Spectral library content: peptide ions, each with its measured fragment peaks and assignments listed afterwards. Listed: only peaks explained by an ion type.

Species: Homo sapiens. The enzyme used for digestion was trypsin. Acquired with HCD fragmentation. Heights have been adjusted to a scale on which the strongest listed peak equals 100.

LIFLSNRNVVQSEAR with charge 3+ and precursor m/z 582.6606
BEGIN PEAKS
101.071 <13> <imm(Q)>
102.055 <8> <imm(E)>
112.087 <5> <imm(R-NH3)>
120.081 <100> <imm(F)>
158.093 <8> <y1-NH3+>
175.119 <37> <y1+>
199.181 <81> <a2+>
227.175 <28> <b2+>
246.156 <22> <y2+>
313.187 <2> <internal-NVV>
374.241 <5> <b3+>
462.230 <4> <y4+>
590.284 <14> <y5+>
630.324 <24> <y11++>
686.869 <18> <y12++>
689.360 <10> <y6+>
751.891 <3> <y13-NH3++>
760.402 <67> <y13++>
816.944 <3> <y14++>
902.468 <4> <y8+>
END PEAKS
Conf.: near certain

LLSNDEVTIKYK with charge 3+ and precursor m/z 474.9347
BEGIN PEAKS
102.055 <25> <imm(E)>
129.103 <82> <y1-H2O+>
130.087 <30> <y1-NH3+>
136.076 <46> <imm(Y)>
147.113 <53> <y1+>
173.129 <22> <internal-LS-CO>
187.144 <16> <internal-TI-CO>
197.128 <15> <internal-TI-H2O>
199.181 <100> <a2+>
201.123 <22> <internal-LS>
202.083 <23> <internal-SN>
215.140 <14> <internal-TI>
217.083 <6> <internal-DE-CO>
227.177 <26> <b2+>
230.078 <7> <internal-ND>
242.187 <5> <internal-IK>
245.077 <6> <internal-DE>
310.176 <25> <y2+>
317.110 <15> <internal-SND>
438.274 <23> <y3+>
446.153 <13> <internal-SNDE>
551.358 <12> <y4+>
555.296 <17> <y9++>
590.301 <13> <y10-NH3++>
598.813 <53> <y10++>
646.849 <5> <y11-NH3++>
652.403 <49> <y5+>
655.351 <12> <y11++>
751.478 <27> <y6+>
880.508 <17> <y7+>
995.534 <22> <y8+>
END PEAKS
Conf.: near certain

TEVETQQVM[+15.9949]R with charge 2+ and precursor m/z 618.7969
BEGIN PEAKS
101.071 <5> <imm(Q)>
102.055 <5> <imm(E)>
158.092 <2> <y1-NH3+>
175.119 <36> <y1+>
203.102 <47> <a2+>
213.086 <12> <b2-H2O+>
231.097 <100> <b2+>
312.154 <5> <b3-H2O+>
322.154 <8> <y2+>
330.166 <19> <b3+>
341.145 <2> <internal-ETQ-H2O>
357.224 <2> <y3-CH4SO+>
359.157 <2> <internal-ETQ>
421.223 <10> <y3+>
441.202 <2> <b4-H2O+>
459.207 <3> <b4+>
485.283 <5> <y4-CH4SO+>
494.749 <8> <y8-H2O++>
503.754 <2> <y8++>
549.281 <12> <y4+>
613.342 <5> <y5-CH4SO+>
677.341 <12> <y5+>
714.387 <18> <y6-CH4SO+>
778.387 <32> <y6+>
843.433 <16> <y7-CH4SO+>
907.429 <22> <y7+>
942.502 <16> <y8-CH4SO+>
1006.497 <20> <y8+>
END PEAKS
Conf.: near certain

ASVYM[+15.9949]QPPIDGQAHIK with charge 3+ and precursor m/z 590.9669
BEGIN PEAKS
101.071 <22> <imm(Q)>
110.072 <44> <imm(H)>
129.102 <68> <y1-H2O+>
130.086 <31> <y1-NH3+>
131.081 <25> <a2+>
136.076 <100> <imm(Y)>
147.113 <64> <y1+>
159.076 <25> <b2+>
240.134 <47> <b3-H2O+>
258.145 <14> <b3+>
260.196 <15> <y2+>
322.189 <6> <internal-AHI>
327.191 <6> <y6++>
394.181 <6> <internal-GQAH>
423.224 <7> <internal-PPID>
439.163 <14> <internal-YM[+15.9949]Q>
489.774 <12> <y9++>
538.300 <79> <y10++>
593.816 <28> <y11-NH3++>
653.374 <41> <y6+>
678.291 <13> <b6-H2O+>
696.296 <18> <b6+>
768.398 <63> <y7+>
793.357 <7> <b7+>
881.474 <15> <y8+>
978.540 <32> <y9+>
1075.590 <66> <y10+>
END PEAKS
Conf.: near certain

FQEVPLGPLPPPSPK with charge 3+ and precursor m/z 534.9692
BEGIN PEAKS
101.071 <4> <imm(Q)>
102.055 <5> <imm(E)>
120.081 <37> <imm(F)>
129.102 <83> <y1-H2O+>
130.086 <6> <y1-NH3+>
147.113 <13> <y1+>
226.155 <3> <y2-H2O+>
244.165 <13> <y2+>
259.108 <5> <b2-NH3+>
263.154 <4> <y5++>
268.165 <9> <internal-PLG>
276.134 <16> <b2+>
282.144 <5> <internal-PPS>
311.681 <23> <y6++>
331.197 <4> <y3+>
357.175 <5> <internal-QEV>
379.196 <10> <internal-PPPS>
405.176 <17> <b3+>
410.239 <5> <y4-H2O+>
428.250 <12> <y4+>
476.249 <6> <a4+>
478.304 <3> <internal-PLGPL>
487.222 <3> <b4-NH3+>
504.245 <21> <b4+>
525.303 <49> <y5+>
601.297 <8> <b5+>
604.346 <7> <y6-H2O+>
622.355 <100> <y6+>
696.368 <4> <b6-H2O+>
735.444 <5> <y7+>
743.406 <4> <a7+>
753.388 <3> <b7-H2O+>
771.402 <29> <b7+>
832.495 <5> <y8+>
889.516 <7> <y9+>
END PEAKS
Conf.: near certain

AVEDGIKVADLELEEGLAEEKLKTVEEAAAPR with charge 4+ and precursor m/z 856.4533
BEGIN PEAKS
102.055 <46> <imm(E)>
143.117 <100> <a2+>
171.112 <58> <b2+>
173.128 <11> <internal-TV-CO>
175.119 <19> <y1+>
201.086 <10> <internal-AE>
201.123 <21> <internal-TV>
215.138 <16> <internal-LE-CO>
229.117 <19> <internal-VE>
240.133 <10> <internal-AAP>
243.132 <32> <internal-LE>
259.091 <11> <internal-EE>
272.171 <21> <y2+>
300.155 <15> <b3+>
343.206 <14> <y3+>
414.244 <25> <y4+>
415.181 <6> <b4+>
429.196 <9> <internal-ADLE>
485.283 <30> <y5+>
536.286 <10> <y10++>
557.291 <13> <a6+>
585.282 <19> <b6+>
614.325 <39> <y6+>
620.822 <29> <b12++>
647.670 <9> <y18+++>
656.875 <13> <y12++>
657.374 <17> <y12++ iso1>
677.359 <15> <b13++>
721.406 <20> <y13++>
728.385 <16> <y20+++>
743.365 <53> <y7+>
776.912 <6> <y14-H2O++>
777.412 <13> <y14-NH3++>
785.918 <13> <y14++>
786.421 <15> <y14++ iso1>
812.440 <16> <b8+>
821.442 <72> <y15++>
842.437 <20> <y8+>
852.194 <11> <p-NH3++++>
877.986 <19> <y16++>
883.471 <12> <b9+>
906.496 <93> <y17++>
943.483 <44> <y9+>
962.012 <18> <y18-H2O++>
971.016 <75> <y18++>
998.513 <40> <b10+>
1026.536 <21> <y19-H2O++>
1035.538 <73> <y19++>
1054.536 <6> <y10-NH3+>
1071.573 <34> <y10+>
1084.886 <16> <y30+++>
1092.079 <38> <y20++>
1111.595 <21> <b11+>
1156.586 <15> <y21++>
1184.668 <19> <y11+>
1240.641 <76> <b12+>
1353.702 <16> <b13+>
END PEAKS
Conf.: near certain